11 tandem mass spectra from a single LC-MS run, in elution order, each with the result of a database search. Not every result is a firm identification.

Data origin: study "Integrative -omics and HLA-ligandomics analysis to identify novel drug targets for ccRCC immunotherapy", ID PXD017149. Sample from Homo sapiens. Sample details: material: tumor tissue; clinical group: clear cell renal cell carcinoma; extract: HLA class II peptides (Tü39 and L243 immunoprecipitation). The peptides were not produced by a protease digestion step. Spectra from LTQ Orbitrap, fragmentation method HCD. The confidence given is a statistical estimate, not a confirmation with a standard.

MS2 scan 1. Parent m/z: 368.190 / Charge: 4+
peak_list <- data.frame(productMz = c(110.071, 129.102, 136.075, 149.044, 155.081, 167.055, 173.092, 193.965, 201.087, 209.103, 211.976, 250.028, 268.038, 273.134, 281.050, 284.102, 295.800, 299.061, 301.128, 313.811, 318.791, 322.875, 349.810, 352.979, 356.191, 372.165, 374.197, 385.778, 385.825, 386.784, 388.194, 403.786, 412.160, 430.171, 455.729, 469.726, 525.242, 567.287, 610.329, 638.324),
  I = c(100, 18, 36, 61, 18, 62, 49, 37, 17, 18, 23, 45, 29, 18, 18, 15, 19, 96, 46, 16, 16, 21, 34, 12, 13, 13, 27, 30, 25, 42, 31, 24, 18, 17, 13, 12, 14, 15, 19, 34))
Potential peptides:
* LAEYHAKATEHLS: possible, 60%
Peaks accounted for:
356.19  y3 +HLS
110.07  immonium H
136.08  immonium Y

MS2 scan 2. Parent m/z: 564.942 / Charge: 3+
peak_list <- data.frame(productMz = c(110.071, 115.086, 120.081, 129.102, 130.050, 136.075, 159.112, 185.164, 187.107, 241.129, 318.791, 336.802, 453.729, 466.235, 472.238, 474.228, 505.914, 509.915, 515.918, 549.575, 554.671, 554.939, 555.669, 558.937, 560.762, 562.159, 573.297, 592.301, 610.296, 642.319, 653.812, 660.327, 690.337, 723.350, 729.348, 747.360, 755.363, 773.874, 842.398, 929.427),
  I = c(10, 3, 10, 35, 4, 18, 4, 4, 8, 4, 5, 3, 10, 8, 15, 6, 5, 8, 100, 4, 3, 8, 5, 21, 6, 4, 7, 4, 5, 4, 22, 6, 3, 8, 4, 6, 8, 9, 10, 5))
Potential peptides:
* [Acetyl]-STRSVSSSSYRRMF: probable, 90%
Matched intensity: 43%; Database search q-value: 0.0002; From protein: Vimentin (VIM, P08670)
Peaks accounted for:
560.76  y9++
610.30  y10++ +V
653.81  y11++ +S
130.05  b1 +[Acetyl]-S
474.23  b4 +TRS
573.30  b5 +V
660.33  b6 +S
747.36  b7 +S
592.30  y4-NH3
755.36  y5-NH3
842.40  y6-NH3
929.43  y7-NH3
723.35  y12-NH3++
773.87  y13-NH3++
642.32  b6-H2O
729.35  b7-H2O
690.34  b12-NH3++
558.94  precursor-H2O+++
159.11  internal-SV-CO
187.11  internal-SV
120.08  immonium F
136.08  immonium Y

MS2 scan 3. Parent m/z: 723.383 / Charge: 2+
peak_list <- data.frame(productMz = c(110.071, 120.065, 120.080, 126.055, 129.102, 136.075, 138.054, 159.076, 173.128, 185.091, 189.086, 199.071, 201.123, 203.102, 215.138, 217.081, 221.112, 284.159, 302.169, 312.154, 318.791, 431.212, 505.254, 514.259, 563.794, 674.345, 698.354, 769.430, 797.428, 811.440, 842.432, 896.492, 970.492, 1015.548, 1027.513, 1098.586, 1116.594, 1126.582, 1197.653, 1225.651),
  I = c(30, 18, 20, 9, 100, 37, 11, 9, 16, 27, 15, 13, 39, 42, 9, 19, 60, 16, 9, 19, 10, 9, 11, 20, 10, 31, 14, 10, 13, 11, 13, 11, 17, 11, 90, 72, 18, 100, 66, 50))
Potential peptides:
* DTLTSRPAQGVVTT: confident, 99%
Matched intensity: 70%; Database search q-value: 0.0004; From protein: Fibronectin (FN1, P02751)
Peaks accounted for:
120.07  y1 +T
221.11  y2 +T
1015.55  y10
1116.59  y11 +T
217.08  b2 +DT
431.21  b4 +LT
674.35  b6 +SR
842.43  b8 +PA
970.49  b9 +Q
1027.51  b10 +G
514.26  b10++
1126.58  b11 +V
563.79  b11++
1225.65  b12 +V
203.10  y2-H2O
1098.59  y11-H2O
199.07  b2-H2O
312.15  b3-H2O
505.25  b10-H2O++
189.09  a2
302.17  a3
1197.65  a12
173.13  internal-VT-CO
201.12  internal-VT
215.14  internal-TL

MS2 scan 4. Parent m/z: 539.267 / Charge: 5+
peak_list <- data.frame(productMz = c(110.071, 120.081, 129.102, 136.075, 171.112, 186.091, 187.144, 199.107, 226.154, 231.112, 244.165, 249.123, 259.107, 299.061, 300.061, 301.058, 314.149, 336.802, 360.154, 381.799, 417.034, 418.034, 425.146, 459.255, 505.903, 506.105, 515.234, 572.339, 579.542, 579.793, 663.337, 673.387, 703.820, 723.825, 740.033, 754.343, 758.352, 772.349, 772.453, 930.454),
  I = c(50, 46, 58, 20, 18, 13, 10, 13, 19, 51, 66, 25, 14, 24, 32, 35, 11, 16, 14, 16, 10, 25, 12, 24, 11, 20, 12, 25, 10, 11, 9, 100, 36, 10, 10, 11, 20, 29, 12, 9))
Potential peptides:
* EFTPTEKDEYACRVNHVTLSQPK: probable, 90%
Matched intensity: 56%; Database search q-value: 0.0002; From protein: Beta-2-microglobulin (B2M, P61769)
Peaks accounted for:
244.17  y2 +PK
459.26  y4 +SQ
572.34  y5 +L
673.39  y6 +T
772.45  y7 +V
930.45  y16++
663.34  y17+++ +K
740.03  y19+++ +TE
129.10  y1-H2O
226.15  y2-H2O
259.11  b2-H2O
360.15  b3-H2O
249.12  a2
171.11  internal-TP-CO
199.11  internal-TP
110.07  immonium H
120.08  immonium F
136.08  immonium Y

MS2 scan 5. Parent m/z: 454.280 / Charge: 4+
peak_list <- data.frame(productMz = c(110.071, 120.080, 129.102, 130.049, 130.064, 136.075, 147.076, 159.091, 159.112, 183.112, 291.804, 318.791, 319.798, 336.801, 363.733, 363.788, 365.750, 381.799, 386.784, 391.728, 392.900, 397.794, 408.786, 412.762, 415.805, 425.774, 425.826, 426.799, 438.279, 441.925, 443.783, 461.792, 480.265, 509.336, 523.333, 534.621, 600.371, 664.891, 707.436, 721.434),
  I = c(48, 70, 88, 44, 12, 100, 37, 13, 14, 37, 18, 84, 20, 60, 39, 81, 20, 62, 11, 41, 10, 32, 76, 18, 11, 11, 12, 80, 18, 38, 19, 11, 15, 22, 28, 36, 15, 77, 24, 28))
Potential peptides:
* KRRKIVTYPGELLLQ: probable, 90%
Matched intensity: 22%; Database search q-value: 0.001; From protein: Costars family protein ABRACL (ABRACL, Q9P1F3)
Peaks accounted for:
147.08  y1 +Q
523.33  b8++
600.37  b10++ +PG
664.89  b11++ +E
721.43  b12++ +L
130.05  y1-NH3
136.08  immonium Y

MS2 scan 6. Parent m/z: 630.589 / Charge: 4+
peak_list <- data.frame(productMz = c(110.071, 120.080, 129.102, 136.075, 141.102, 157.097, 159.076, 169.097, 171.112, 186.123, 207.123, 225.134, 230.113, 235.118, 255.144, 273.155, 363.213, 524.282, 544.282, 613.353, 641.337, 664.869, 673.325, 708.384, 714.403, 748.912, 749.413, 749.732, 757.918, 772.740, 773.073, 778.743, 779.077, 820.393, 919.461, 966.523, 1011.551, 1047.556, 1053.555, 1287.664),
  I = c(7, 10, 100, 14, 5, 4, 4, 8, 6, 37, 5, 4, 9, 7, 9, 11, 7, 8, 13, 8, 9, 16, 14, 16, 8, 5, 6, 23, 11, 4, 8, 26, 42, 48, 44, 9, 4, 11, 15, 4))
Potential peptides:
* GKSPEDLERLLPHKVFEGNRPT: probable, 90%
Matched intensity: 57%; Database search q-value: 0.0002; From protein: Glucose-6-phosphate isomerase (GPI, P06744)
Peaks accounted for:
544.28  y5
673.33  y6 +E
820.39  y7 +F
919.46  y8 +V
1047.56  y9 +K
524.28  y9++
641.34  y11++ +PH
749.73  y19+++
778.74  y20+++ +S
186.12  b2 +GK
273.16  b3 +S
169.10  b2-NH3
255.14  b3-H2O
207.12  internal-PH-CO
235.12  internal-PH
363.21  internal-PHK
110.07  immonium H
120.08  immonium F
779.08  y20+++ iso1

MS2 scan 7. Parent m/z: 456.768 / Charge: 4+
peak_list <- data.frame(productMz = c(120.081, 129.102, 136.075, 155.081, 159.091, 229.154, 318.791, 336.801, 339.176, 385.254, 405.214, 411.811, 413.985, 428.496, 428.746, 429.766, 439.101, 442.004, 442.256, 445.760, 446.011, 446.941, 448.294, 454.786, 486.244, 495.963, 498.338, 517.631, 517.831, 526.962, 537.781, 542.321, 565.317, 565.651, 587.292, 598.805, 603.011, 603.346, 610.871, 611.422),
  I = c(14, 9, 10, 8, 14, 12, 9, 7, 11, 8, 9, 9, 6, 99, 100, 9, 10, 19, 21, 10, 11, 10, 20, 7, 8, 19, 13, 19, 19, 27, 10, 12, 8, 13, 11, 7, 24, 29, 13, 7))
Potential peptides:
* [Gln->pyro-Glu]-QARFTWRGARLLRPL: confident, 99%
Matched intensity: 30%; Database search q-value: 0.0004; From protein: Phospholipid phosphatase 3 (PLPP3, O14495)
Peaks accounted for:
229.15  y2 +PL
385.25  y3 +R
498.34  y4 +L
611.42  y5 +L
448.29  y8++ +GAR
446.94  y11+++ +TWR
495.96  y12+++ +F
339.18  b3 +[Gln->pyro-Glu]-QAR
486.24  b4 +F
587.29  b5 +T
405.21  b10+++
517.83  y9-NH3++
610.87  y10-NH3++
598.81  b10-NH3++
155.08  a2
120.08  immonium F
159.09  immonium W

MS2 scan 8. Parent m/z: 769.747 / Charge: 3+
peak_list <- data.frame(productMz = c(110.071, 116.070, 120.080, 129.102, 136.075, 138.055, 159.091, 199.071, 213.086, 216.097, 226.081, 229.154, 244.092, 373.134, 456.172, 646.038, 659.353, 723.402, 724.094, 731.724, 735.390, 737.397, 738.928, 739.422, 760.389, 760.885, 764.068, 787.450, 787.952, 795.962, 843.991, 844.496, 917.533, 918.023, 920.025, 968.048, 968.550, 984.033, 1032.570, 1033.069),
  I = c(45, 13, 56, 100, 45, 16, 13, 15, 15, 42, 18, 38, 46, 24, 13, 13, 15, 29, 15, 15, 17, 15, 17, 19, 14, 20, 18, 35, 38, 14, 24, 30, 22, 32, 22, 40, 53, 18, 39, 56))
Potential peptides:
* NEETFLKKYLYEIARRHP: probable, 90%
Matched intensity: 62%; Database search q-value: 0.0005; From protein: Albumin (ALB, P02768)
Peaks accounted for:
116.07  y1 +P
659.35  y10++
723.40  y11++ +K
787.45  y12++ +K
843.99  y13++ +L
917.53  y14++ +F
968.05  y15++ +T
1032.57  y16++ +E
244.09  b2 +NE
373.13  b3 +E
226.08  b2-H2O
456.17  b4-H2O
216.10  a2
764.07  precursor-NH3+++
110.07  immonium H
120.08  immonium F
136.08  immonium Y
787.95  y12++ iso1
844.50  y13++ iso1
968.55  y15++ iso1
1033.07  y16++ iso1

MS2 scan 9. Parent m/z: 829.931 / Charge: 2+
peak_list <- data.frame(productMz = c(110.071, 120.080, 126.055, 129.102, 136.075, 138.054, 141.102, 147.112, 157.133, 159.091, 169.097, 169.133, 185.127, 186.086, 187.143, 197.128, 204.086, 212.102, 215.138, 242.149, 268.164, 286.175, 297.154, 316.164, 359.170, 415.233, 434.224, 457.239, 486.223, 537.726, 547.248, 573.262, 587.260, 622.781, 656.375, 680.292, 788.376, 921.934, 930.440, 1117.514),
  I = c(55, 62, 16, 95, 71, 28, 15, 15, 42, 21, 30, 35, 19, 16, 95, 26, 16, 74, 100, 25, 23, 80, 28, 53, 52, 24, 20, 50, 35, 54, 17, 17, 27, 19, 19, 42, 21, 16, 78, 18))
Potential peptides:
* LQPAFVPAQSYPVANG: possible, 60%
Peaks accounted for:
457.24  y5
242.15  b2 +LQ
656.38  b6
120.08  immonium F
136.08  immonium Y

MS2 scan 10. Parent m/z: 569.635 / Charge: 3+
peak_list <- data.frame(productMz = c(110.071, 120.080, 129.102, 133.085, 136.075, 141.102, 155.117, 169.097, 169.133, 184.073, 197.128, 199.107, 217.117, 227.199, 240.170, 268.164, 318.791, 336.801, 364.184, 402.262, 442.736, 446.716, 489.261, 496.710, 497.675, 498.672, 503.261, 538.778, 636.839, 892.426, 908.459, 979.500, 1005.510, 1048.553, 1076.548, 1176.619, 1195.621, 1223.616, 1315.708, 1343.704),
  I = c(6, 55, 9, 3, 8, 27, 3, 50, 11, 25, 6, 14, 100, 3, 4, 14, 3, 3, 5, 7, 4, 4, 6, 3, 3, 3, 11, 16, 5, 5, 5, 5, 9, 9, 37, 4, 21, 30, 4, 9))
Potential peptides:
* APVPAFEGRSFLAFPT: probable, 90%
Matched intensity: 57%; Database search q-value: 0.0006; From protein: Agrin (AGRN, O00468)
Peaks accounted for:
217.12  y2 +PT
364.18  y3 +F
169.10  b2 +AP
268.16  b3 +V
636.84  b12++
1343.70  b13 +A
199.11  y2-H2O
489.26  y9-H2O++
908.46  b9-NH3
141.10  a2
240.17  a3
1315.71  a13
169.13  internal-PV-CO
197.13  internal-PV
120.08  immonium F

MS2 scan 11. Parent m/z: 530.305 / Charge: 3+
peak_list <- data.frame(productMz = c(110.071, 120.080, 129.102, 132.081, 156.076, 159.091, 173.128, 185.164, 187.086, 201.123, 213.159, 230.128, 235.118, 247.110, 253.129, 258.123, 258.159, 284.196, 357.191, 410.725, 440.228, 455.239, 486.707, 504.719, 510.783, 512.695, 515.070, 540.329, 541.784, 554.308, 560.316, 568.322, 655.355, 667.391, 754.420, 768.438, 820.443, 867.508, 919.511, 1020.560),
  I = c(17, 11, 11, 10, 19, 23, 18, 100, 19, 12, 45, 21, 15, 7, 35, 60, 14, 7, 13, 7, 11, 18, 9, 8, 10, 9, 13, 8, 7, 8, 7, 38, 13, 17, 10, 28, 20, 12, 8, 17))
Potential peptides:
* LVAWVTVGFLHIPH: confident, 99%
Matched intensity: 66%; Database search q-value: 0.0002; From protein: Diamine oxidase [copper-containing] (AOC1, P19801)
Peaks accounted for:
156.08  y1 +H
253.13  y2 +P
820.44  y7
410.73  y7++
919.51  y8 +V
1020.56  y9 +T
510.78  y9++
560.32  y10++ +V
213.16  b2 +LV
284.20  b3 +A
235.12  y2-H2O
185.16  a2
173.13  internal-VT-CO
201.12  internal-VT
230.13  internal-AW-CO
258.12  internal-AW
357.19  internal-VAW
455.24  internal-GFLH
110.07  immonium H
120.08  immonium F
159.09  immonium W